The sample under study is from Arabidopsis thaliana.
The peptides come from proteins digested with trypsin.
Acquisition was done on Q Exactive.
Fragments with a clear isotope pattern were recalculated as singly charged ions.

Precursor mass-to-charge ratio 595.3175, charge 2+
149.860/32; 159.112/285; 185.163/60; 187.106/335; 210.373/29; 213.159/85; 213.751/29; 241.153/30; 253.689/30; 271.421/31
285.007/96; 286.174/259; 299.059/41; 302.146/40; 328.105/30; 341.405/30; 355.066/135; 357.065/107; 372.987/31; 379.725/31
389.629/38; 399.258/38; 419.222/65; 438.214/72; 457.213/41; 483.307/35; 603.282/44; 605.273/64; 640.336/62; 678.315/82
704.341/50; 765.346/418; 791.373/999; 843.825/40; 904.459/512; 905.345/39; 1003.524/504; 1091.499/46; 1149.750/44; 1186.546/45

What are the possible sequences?
SVVLSVEDDVK
ID confidence: near certain, 99%

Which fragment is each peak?
mz,ion
791.37,y7
904.46,y8
1003.52,y9
187.11,b2
159.11,a2
286.17,b3
213.16,int(VL)
605.27,y5
185.16,int(VL-CO)
704.34,y6
399.26,b4

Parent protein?
Protein TRACHEARY ELEMENT DIFFERENTIATION-RELATED 6 (TED6, Q8LBX7), residues 80 to 90 (shared; other genes: 1).

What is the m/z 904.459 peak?
m/z 904.459 is due to y8, that is, the last 8 residues (LSVEDDVK), charge 1+.

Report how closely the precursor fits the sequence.
By calculation the m/z is 595.3192, which means an error of -2.8 ppm.